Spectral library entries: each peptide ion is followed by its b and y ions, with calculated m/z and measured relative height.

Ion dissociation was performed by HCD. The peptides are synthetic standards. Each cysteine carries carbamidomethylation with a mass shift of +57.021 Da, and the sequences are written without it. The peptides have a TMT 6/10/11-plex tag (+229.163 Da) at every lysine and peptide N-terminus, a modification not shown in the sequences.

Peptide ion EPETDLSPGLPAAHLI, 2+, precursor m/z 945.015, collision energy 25
(359.213,21) "b1"
(382.245,23) "y3"
(453.282,7) "y4"
(524.319,1) "y5"
(585.308,3) "b3"
(621.372,39) "y6"
(686.356,1) "b4"
(734.456,1) "y7"
(765.912,2) "y15^2"
(791.477,1) "y8"
(801.383,17) "b5"
(822.925,89) "b14^2"
(879.467,100) "b15^2"
(888.530,19) "y9"
(914.467,6) "b6"
(975.562,3) "y10"
(1001.499,25) "b7"
(1088.646,8) "y11"
(1155.573,2) "b9"
(1268.657,22) "b10"
(1436.747,2) "b12"
(1507.784,6) "b13"
(1530.816,3) "y15"

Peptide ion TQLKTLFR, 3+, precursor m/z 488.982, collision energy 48
(175.119,100) "y1"
(322.187,15) "y2"
(331.218,28) "b1"
(435.271,9) "y3"
(447.292,3) "y5^2"
(459.276,50) "b2"
(465.313,36) "b4^2"
(503.834,2) "y6^2"
(515.837,16) "b5^2"
(536.319,10) "y4"
(567.863,3) "y7^2"
(572.361,16) "b3"
(893.577,1) "y5"
(1006.661,1) "y6"

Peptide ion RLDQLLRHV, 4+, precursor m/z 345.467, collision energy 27
(118.086,17) "y1"
(193.639,3) "b1^2"
(250.181,2) "b2^2"
(255.145,8) "y2"
(262.669,2) "y4^2"
(294.171,2) "y7^3"
(307.695,100) "b3^2"
(319.211,2) "y5^2"
(371.724,62) "b4^2"
(375.575,70) "b7^3"
(383.240,1) "y6^2"
(411.246,23) "y3"
(421.261,51) "b8^3"
(428.266,22) "b5^2"
(440.754,1) "y7^2"
(484.808,12) "b6^2"
(524.330,19) "y4"
(562.859,71) "b7^2"
(614.382,5) "b3"
(637.414,3) "y5"
(742.441,3) "b4"
(855.525,1) "b5"
(968.609,2) "b6"

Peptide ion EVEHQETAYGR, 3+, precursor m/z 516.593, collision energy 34
(175.119,8) "y1"
(232.140,11) "y2"
(284.148,2) "y5^2"
(359.213,8) "b1"
(362.695,63) "b4^2"
(395.204,19) "y3"
(426.724,81) "b5^2"
(458.281,16) "b2"
(466.241,28) "y4"
(481.228,19) "y8^2"
(491.246,47) "b6^2"
(541.769,11) "b7^2"
(567.289,68) "y5"
(577.288,7) "b8^2"
(587.324,100) "b3"
(595.283,2) "y10^2"
(658.820,1) "b9^2"
(687.330,2) "b10^2"
(696.331,74) "y6"
(724.383,48) "b4"
(824.390,34) "y7"
(961.449,1) "y8"

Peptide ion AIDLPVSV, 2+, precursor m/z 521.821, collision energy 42
(118.086,9) "y1"
(205.118,21) "y2"
(301.207,12) "b1"
(414.291,7) "b2"
(529.318,100) "b3"
(642.402,59) "b4"
(739.455,7) "b5"
(838.524,2) "b6"

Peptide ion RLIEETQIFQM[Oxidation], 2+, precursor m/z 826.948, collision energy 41
(166.053,27) "y1"
(294.112,8) "y2"
(386.271,16) "b1"
(435.766,18) "b5^2"
(441.180,3) "y3"
(486.290,21) "b6^2"
(499.355,7) "b2"
(550.319,100) "b7^2"
(606.861,16) "b8^2"
(612.439,5) "b3"
(680.395,5) "b9^2"
(741.482,24) "b4"
(870.525,25) "b5"
(971.572,32) "b6"
(1099.631,66) "b7"
(1212.715,11) "b8"
(1359.783,4) "b9"

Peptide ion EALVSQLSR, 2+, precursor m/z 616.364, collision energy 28
(175.119,74) "y1"
(262.151,11) "y2"
(359.213,72) "b1"
(375.235,7) "y3"
(430.250,49) "b2"
(503.294,9) "y4"
(543.334,97) "b3"
(590.326,28) "y5"
(642.402,100) "b4"
(689.394,32) "y6"
(729.434,46) "b5"
(802.478,35) "y7"
(857.493,77) "b6"
(873.515,93) "y8"
(970.577,29) "b7"
(1057.609,38) "b8"

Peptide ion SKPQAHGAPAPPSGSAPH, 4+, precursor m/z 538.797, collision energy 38
(156.077,30) "y1"
(253.130,55) "y2"
(317.202,1) "b1"
(324.167,4) "y3"
(326.656,24) "y7^2"
(337.734,3) "b2^2"
(369.894,34) "b6^3"
(375.182,71) "y8^2"
(388.901,100) "b7^3"
(411.199,2) "y4"
(412.580,80) "b8^3"
(444.931,7) "b9^3"
(450.289,17) "b4^2"
(468.220,7) "y5"
(468.610,19) "b10^3"
(485.808,55) "b5^2"
(554.337,29) "b6^2"
(555.252,14) "y6"
(582.848,73) "b7^2"
(618.367,86) "b8^2"
(652.305,38) "y7"
(666.893,15) "b9^2"
(674.460,4) "b2"
(702.412,33) "b10^2"
(749.358,27) "y8"
(820.395,2) "y9"
(899.571,2) "b4"
(917.448,4) "y10"
(970.609,4) "b5"

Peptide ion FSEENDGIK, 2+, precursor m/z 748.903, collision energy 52
(376.276,82) "y1"
(377.239,100) "b1"
(464.271,51) "b2"
(489.360,8) "y2"
(546.381,30) "y3"
(593.313,36) "b3"
(661.408,3) "y4"
(722.356,14) "b4"
(775.451,2) "y5"
(836.399,6) "b5"
(951.426,16) "b6"
(1008.447,4) "b7"